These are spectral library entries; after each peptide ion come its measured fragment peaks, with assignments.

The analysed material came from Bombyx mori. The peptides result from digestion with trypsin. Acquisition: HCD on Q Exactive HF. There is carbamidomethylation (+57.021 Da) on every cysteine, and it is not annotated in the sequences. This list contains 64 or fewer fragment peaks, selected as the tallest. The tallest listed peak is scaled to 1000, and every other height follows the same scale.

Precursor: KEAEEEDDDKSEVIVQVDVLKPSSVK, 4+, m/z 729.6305
[120.081,96]
[129.103,1000] y1-H2O
[130.087,156] y1-NH3
[136.076,121]
[147.113,187] y1
[175.119,44]
[185.165,93] internal VI-CO
[187.108,46] internal SV
[213.160,56] internal VI
[216.135,127] internal KS
[217.083,82] internal SE
[226.119,65]
[228.135,120] internal VQ
[240.135,99] b2-H2O
[242.187,48] internal LK
[244.130,114] internal DK
[316.151,78] internal SEV
[343.162,52] internal QVD
[343.199,56]
[442.231,49] internal VQVD
[499.289,53] y5-H2O
[517.299,375] y5
[591.846,47] y11-NH3++
[645.395,148] y6
[649.890,51] y12++
[650.391,58] y12++ 13C
[657.713,60]
[703.284,65] b12++
[703.787,78] b12++ 13C
[706.431,45] y13++
[706.933,49] y13++ 13C
[725.376,71]
[725.621,149]
[725.873,119]
[738.822,51]
[739.323,55]
[744.312,43] b13-NH3++
[752.820,152] b13++
[753.321,160] b13++ 13C
[758.479,157] y7
[795.364,60]
[805.407,88]
[809.361,140] b14++
[809.863,179] b14++ 13C
[831.337,55] b7
[857.547,92] y8
[858.897,72] b15++
[859.398,102] b15++ 13C
[864.005,51] y16++
[864.506,67] y16++ 13C
[887.121,54]
[923.427,65]
[930.135,90]
[946.365,100] b8
[972.575,242] y9
[1029.974,53] b18++
[1030.458,83]
[1030.977,61]
[1061.393,115] b9
[1071.643,152] y10
[1117.589,113]
[1199.703,81] y11
[1216.657,103]
[1299.775,44]
Confidence: confident

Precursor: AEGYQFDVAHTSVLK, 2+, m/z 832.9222
[120.081,1000] Imm-F
[128.107,190]
[129.102,144] y1-H2O
[130.086,107] y1-NH3
[136.076,217] Imm-Y
[147.113,215] y1
[173.092,97] a2
[173.129,347]
[183.113,67]
[193.098,95]
[201.087,109] b2
[201.124,300]
[203.067,58]
[221.129,95]
[235.108,99]
[249.124,75]
[258.109,145] b3
[258.145,65]
[260.197,58] y2
[262.119,85]
[276.156,65]
[277.119,68]
[318.093,71]
[330.182,74]
[377.204,266]
[393.177,88]
[433.121,61]
[487.252,68]
[488.234,83]
[505.262,163]
[547.346,58] y5
[604.331,208]
[684.405,65] y6
[713.337,61]
[719.358,115]
[722.821,229]
[755.441,115] y7
[776.379,860]
[782.358,63]
[796.358,77]
[812.408,76]
[826.707,79]
[827.041,99]
[854.509,77] y8
[860.877,92]
[887.411,96]
[905.422,510]
[913.454,65]
[969.537,155] y9
[1012.523,88]
[1052.491,201]
[1075.474,83]
[1116.607,213] y10
[1127.550,84]
[1140.002,57]
[1148.506,178]
[1167.518,120]
[1199.529,94]
[1227.645,66] y11-NH3
[1244.518,86]
[1244.670,82] y11
[1369.576,65]
[1444.634,185]
[1484.602,78]
Confidence: confident

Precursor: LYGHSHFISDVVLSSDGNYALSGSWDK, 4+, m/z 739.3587
[120.081,349] Imm-F
[129.102,125] y1-H2O
[130.086,52] y1-NH3
[136.076,1000] Imm-Y
[147.113,96] y1
[157.061,35]
[157.134,46]
[159.092,103] Imm-W
[173.129,40] internal IS-CO
[185.165,34]
[201.124,72] internal IS
[203.067,39] internal SD
[207.113,34] internal YA-CO
[233.165,183] internal FI-CO
[235.108,39] internal YA
[249.160,53] a2
[261.160,66] internal FI
[262.140,107] y2
[303.150,96]
[331.144,56]
[421.702,43] b7++
[448.220,72] y3
[461.164,46]
[478.239,45] b8++
[535.252,61] y4
[574.250,37]
[579.274,444] b10++
[592.274,240] y5
[614.811,113]
[624.228,35]
[628.808,446] b11++
[664.346,38]
[678.342,362] b12++
[679.302,572] y6
[695.328,42] b6
[698.000,90] b19+++
[721.678,41] b20+++
[734.886,164] b13++
[735.104,47] parent-NH3++++
[769.395,51] b14-H2O++
[778.402,79] b14++
[792.390,564] y7
[842.396,72] b7
[863.428,478] y8
[879.432,42] b16++
[884.901,43]
[907.941,63] b17++
[908.441,79] b17++ 13C
[955.482,74] b8
[956.472,72]
[964.963,225] b18++
[978.438,61]
[978.932,229]
[1026.491,116] y9
[1046.495,77] b19++
[1073.503,47] b20-NH3++
[1075.641,35]
[1082.014,96] b20++
[1146.676,66]
[1147.678,79]
[1157.541,117] b10
[1256.608,139] b11
[1355.678,150] b12
[1468.765,65] b13
Confidence: confident

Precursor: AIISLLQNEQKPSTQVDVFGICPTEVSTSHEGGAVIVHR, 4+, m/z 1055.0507
[120.081,265] Imm-F
[126.056,442]
[127.040,224]
[129.103,400]
[133.044,119] Imm-C(cam)
[136.076,327]
[138.056,760]
[144.066,170]
[145.050,204]
[157.134,402] a2
[163.061,292]
[168.066,280]
[173.129,127] internal IS-CO
[175.120,348] y1
[185.129,333] b2
[186.077,317]
[201.125,173] internal IS
[204.088,1000]
[296.198,128]
[298.214,157] b3
[312.179,136] y2
[366.141,188]
[367.236,390] b4-H2O
[385.246,254] b4
[411.248,133] y3
[480.320,320] b5-H2O
[498.331,243] b5
[611.415,194] b6
[628.298,201] internal PSTQVD
[773.375,124]
[773.878,133]
[808.484,203] y8
[874.444,124]
[875.994,263] b16++
[888.461,675] y17++
[933.508,176] b17++
[934.005,230] b17++ 13C
[937.529,135] y9
[968.476,840] y18++
[979.477,283]
[983.042,273] b18++
[993.834,172] y28+++
[1002.506,119]
[1025.020,263] y19++
[1029.270,150]
[1029.521,162]
[1051.052,150]
[1051.306,165]
[1057.083,191]
[1074.590,119] y10
[1118.551,158] y21-NH3++
[1127.064,785] y21++
[1160.576,175]
[1161.615,124] y11
[1176.598,206] y22++
[1234.111,441] y23++
[1238.722,185] b11
[1240.959,153]
[1253.670,128]
[1283.648,128] y24++
[1349.698,221] y13
[1468.714,125]
[1545.745,126]
[1546.748,146]
Confidence: confident